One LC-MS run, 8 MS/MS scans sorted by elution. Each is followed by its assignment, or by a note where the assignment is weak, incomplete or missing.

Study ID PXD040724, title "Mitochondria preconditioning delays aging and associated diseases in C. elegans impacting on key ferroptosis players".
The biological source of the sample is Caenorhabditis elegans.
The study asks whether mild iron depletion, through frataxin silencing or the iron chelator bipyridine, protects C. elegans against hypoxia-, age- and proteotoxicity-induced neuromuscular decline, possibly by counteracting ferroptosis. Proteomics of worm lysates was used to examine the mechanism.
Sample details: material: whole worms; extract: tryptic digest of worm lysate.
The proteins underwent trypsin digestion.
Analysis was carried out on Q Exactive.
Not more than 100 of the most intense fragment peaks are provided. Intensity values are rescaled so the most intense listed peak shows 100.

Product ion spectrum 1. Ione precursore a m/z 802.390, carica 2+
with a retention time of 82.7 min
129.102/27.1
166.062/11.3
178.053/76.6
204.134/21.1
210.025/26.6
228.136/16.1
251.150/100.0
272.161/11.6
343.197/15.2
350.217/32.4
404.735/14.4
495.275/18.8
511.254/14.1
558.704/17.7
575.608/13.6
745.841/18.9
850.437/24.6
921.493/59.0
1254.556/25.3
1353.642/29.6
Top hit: IHVTQEDFEMAVGK
Certainty: 0.90
Peak assignments:
y_1-H2O	129.102
y_2	204.134
int(AVG)	228.136
b_2	251.150
b_3	350.217
y_13 2+	745.841
y_11	1254.556
y_12	1353.642

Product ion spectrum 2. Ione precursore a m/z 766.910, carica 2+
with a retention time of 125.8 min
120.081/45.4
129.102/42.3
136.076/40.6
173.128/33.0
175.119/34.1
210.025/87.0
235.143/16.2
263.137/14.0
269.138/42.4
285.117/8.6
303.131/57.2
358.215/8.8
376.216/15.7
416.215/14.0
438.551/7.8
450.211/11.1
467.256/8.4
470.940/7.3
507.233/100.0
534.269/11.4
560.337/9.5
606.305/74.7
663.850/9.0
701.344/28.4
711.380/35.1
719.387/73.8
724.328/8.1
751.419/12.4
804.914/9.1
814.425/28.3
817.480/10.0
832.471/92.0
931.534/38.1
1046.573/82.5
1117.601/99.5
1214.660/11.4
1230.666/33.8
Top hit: SSQIADVLLVGGMSR
Certainty: 0.99
Peak assignments:
y_1	175.119
b_3-H2O	285.117
b_3	303.131
b_4	416.215
y_4	450.211
y_5	507.233
y_6	606.305
b_7	701.344
y_7	719.387
b_8	814.425
y_8	832.471
y_9	931.534
y_10	1046.573
y_11	1117.601
y_12	1230.666

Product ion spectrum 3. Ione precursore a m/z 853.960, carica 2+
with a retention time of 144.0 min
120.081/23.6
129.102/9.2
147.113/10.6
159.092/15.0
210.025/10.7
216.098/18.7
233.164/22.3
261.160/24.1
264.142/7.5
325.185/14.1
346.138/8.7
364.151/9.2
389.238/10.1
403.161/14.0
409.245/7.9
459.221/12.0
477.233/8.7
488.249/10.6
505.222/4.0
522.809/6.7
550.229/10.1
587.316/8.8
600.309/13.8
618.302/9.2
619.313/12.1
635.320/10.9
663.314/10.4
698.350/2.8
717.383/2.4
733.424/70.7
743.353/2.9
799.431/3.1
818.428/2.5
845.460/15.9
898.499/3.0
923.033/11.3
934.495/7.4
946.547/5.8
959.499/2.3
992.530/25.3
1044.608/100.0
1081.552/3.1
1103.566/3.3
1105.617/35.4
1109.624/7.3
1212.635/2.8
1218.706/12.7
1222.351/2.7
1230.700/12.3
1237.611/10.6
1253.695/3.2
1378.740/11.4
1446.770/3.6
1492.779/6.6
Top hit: IFSEWPTIPQVYVK
Certainty: 0.90
Peak assignments:
imm F	120.081
y_1-H2O	129.102
y_1	147.113
imm W	159.092
a_2	233.164
b_2	261.160
int(PQV)	325.185
int(FSE-H2O)	346.138
int(FSE)	364.151
int(SEW)	403.161
y_3	409.245
b_4-H2O	459.221
b_4	477.233
int(PQVY)	488.249
y_9 2+	522.809
int(FSEW)	550.229
int(PQVYV)	587.316
a_5	635.320
b_5	663.314
y_6	733.424
y_9	1044.608
y_12	1446.770
Further peaks fit a co-eluting peptide: NTNC[Carbamidomethyl]ILFDELVLEK [z=2] - b_2 216.098, y_3 389.238, y_7 845.460, y_8 992.530, y_9 1105.617, y_10 1218.706, y_12 1492.779

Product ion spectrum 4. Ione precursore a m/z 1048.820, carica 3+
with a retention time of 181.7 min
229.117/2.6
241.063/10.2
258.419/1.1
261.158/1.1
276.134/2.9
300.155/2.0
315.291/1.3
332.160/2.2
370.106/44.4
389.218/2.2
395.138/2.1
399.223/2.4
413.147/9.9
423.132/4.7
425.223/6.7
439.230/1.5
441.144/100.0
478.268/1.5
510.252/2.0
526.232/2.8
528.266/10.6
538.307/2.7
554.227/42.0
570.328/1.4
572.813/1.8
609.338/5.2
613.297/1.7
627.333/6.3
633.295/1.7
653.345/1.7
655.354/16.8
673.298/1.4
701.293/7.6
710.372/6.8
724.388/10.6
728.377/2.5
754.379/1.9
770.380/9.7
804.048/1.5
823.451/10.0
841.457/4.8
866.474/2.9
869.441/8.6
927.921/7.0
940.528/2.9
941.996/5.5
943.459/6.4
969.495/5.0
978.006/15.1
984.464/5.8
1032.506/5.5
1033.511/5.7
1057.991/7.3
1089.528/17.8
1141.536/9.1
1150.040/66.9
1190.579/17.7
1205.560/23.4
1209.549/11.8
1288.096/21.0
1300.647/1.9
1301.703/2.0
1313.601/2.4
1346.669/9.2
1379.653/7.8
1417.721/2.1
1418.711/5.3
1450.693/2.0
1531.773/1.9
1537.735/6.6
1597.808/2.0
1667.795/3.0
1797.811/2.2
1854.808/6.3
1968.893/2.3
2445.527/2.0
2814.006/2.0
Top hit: C[Carbamidomethyl]PEALFQPSFLGMESAGIHETSYNSIMK
Certainty: 0.90
Peak assignments:
int(PSF)	332.160
int(LFQ)	389.218
y_4	478.268
y_17 2+	927.921
y_8	943.459
y_18 2+	984.464
y_19 2+	1057.991
y_21-NH3 2+	1141.536
y_21 2+	1150.040
y_22-NH3 2+	1205.560
y_10	1209.549
y_12	1379.653
y_13	1450.693
y_14	1537.735
y_16	1797.811
y_17	1854.808

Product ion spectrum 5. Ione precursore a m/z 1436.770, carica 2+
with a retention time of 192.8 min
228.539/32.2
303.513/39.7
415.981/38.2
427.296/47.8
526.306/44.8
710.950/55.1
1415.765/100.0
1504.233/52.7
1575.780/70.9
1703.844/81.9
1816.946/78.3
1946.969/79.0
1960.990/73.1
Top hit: LLEPVYLVEIQC[Carbamidomethyl]PEAAVGGIYGVLNR
Certainty: 0.60
Not ruled out: other 0.40
Peak assignments:
y_14	1415.765
y_15	1575.780
y_16	1703.844
y_17	1816.946

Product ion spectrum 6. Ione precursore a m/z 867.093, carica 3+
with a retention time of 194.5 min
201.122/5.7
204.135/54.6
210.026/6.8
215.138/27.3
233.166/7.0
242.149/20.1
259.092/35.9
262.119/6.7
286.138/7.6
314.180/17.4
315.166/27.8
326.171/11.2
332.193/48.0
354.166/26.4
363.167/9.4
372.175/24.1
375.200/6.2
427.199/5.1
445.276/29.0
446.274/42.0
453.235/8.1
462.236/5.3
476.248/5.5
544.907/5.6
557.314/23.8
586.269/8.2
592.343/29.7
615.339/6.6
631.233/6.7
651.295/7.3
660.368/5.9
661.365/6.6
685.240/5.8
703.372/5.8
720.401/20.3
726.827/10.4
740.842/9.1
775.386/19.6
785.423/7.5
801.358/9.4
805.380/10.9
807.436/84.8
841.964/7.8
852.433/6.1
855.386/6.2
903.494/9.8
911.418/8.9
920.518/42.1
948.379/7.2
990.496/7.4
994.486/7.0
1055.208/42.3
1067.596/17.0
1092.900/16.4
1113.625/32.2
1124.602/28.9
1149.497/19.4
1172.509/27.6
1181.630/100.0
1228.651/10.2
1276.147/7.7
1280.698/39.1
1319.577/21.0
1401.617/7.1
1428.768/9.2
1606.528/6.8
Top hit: EEIVDTNGAGDAFVGGFLSQFIQGK
Certainty: 0.99
Peak assignments:
int(LS)	201.122
y_2	204.135
int(IQ)	242.149
b_2	259.092
int(GGF)	262.119
y_3-H2O	314.180
y_3-NH3	315.166
y_3	332.193
b_3-H2O	354.166
int(SQF)	363.167
b_3	372.175
int(AFVG)	375.200
y_4	445.276
b_4-H2O	453.235
int(FLSQ)	476.248
b_5	586.269
y_5	592.343
y_6-NH3	703.372
y_6	720.401
b_7	801.358
y_7	807.436
y_8-NH3	903.494
b_9-H2O	911.418
y_8	920.518
y_9	1067.596
y_10	1124.602
b_12	1172.509
y_11	1181.630
y_12	1280.698
b_13	1319.577
b_14-NH3	1401.617

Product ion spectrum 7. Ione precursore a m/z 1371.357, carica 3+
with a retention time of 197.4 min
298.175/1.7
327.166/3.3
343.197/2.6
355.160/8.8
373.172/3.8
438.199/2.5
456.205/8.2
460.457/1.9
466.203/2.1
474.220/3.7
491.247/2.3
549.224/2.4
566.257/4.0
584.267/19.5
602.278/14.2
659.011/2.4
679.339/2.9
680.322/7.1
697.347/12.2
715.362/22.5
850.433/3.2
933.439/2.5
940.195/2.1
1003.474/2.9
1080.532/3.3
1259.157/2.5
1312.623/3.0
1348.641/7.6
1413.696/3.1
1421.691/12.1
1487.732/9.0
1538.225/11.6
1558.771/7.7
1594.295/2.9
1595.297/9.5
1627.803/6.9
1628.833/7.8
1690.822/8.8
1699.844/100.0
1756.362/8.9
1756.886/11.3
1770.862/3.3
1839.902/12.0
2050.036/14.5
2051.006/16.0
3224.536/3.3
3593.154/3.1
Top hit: DGSITQIPILTMPNDDITHPIPDLTGYITEGQIYVDR
Certainty: 0.90
Peak assignments:
int(ITQ)	343.197
b_4-H2O	355.160
b_4	373.172
b_5-H2O	456.205
b_5	474.220
int(IYVD)	491.247
b_6-H2O	584.267
b_6	602.278
b_7-H2O	697.347
b_7	715.362
y_7	850.433
y_9	1080.532
y_12	1413.696
y_25 2+	1421.691
b_29-NH3 2+	1558.771
y_28 2+	1594.295
y_14	1627.803
y_30-NH3 2+	1690.822
y_16	1839.902
y_18	2050.036

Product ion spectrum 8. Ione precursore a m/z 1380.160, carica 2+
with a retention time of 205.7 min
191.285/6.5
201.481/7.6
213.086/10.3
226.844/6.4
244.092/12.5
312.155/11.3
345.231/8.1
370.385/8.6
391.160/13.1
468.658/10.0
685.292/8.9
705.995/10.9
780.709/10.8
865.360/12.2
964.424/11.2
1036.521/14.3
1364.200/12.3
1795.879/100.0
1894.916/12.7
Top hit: DQFPDVYVPTVFENYVADIEVDGK
Certainty: 0.60
Not ruled out: other 0.40
Peak assignments:
int(PD)	213.086
b_2	244.092
int(PDV)	312.155
b_3	391.160
b_6-NH3	685.292
b_7	865.360
b_8	964.424
y_16	1795.879
y_17	1894.916